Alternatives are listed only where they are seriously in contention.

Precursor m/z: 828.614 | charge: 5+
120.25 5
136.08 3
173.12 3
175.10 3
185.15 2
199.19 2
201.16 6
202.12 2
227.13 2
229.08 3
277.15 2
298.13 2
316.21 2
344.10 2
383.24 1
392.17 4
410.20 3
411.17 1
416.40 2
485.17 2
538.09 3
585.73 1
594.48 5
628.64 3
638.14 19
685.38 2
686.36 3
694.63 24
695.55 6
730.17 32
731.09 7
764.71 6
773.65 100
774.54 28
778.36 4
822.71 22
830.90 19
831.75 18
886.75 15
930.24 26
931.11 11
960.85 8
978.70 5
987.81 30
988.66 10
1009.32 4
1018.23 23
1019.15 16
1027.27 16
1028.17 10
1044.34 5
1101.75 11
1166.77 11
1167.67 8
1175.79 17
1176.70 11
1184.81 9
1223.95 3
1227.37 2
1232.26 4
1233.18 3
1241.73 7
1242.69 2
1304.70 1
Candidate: EPSNPDRLKGFGYAEFEDLDSLLSALSLNEESLGNRR
How sure: very high, 99%
Modifications: none
Matched intensity: 58%
Backbone bonds with an ion: 13 of 36
Source protein: Eukaryotic translation initiation factor 4B (Eif4b, Q8BGD9)
Measured neutral mass: 4138.034 Da
Order taken from the database: E1-P2, S3-F11, G12-E17, L28-R36
Matched peaks:
m/z 175.10: y1
m/z 594.48: y10++
m/z 638.14: y11++
m/z 694.63: y12++
m/z 730.17: y13++
m/z 773.65: y14++
m/z 886.75: y16++
m/z 930.24: y17++
m/z 987.81: y18++
m/z 1044.34: y19++
m/z 1101.75: y20++
m/z 227.13: b2
m/z 1241.73: b11
m/z 1027.27: b18++
m/z 1184.81: b21++
m/z 410.20: b4-H2O
m/z 778.36: b7-H2O
m/z 1018.23: b18-H2O++
m/z 199.19: a2
m/z 1175.79: b32+++ or b21-H2O++
m/z 120.25: imm. F
m/z 136.08: imm. Y
m/z 1242.69: b11 iso1

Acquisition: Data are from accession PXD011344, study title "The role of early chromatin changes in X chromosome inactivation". Taxonomy: Mus musculus. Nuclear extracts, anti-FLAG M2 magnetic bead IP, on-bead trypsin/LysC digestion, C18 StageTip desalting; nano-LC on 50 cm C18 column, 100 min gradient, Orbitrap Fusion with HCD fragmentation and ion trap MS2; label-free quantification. Experimental condition: strain: TX1072 female embryonic stem cell line or derived clone; material: embryonic stem cell nuclear extract; extract: anti-FLAG immunoprecipitation, on-bead digest. The proteins underwent trypsin digestion. Recorded with HCD fragmentation (instrument: Orbitrap Fusion). Fragment masses are of low resolution, good to about 0.5 m/z.